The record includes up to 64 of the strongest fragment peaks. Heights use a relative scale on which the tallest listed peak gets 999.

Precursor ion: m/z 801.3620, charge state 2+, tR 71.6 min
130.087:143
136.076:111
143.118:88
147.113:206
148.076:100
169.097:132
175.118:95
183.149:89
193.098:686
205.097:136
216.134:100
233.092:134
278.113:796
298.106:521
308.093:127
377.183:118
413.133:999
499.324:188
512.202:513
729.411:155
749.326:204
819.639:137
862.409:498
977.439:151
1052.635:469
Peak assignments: 130.087 y1-NH3+, 136.076 imm(Y), 147.113 y1+, 298.106 y2+, 413.133 y3+, 512.202 y4+, 749.326 b6+, 862.409 b7+, 977.439 b8+
Proposed sequence: YDGIHYLDIVDC[+47.9847]K
Confidence in the match: about even

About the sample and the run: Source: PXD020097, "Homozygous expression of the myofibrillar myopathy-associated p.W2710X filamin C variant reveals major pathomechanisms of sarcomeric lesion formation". The sample originates from Mus musculus. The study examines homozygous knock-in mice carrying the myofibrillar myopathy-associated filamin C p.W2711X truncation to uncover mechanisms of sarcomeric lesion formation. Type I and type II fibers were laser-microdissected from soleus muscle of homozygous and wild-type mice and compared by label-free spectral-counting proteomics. The sample: material: soleus muscle fiber sarcoplasm, laser-microdissected; extract: tryptic digest. Enzyme used for proteolysis: trypsin. Spectrometer: Q Exactive.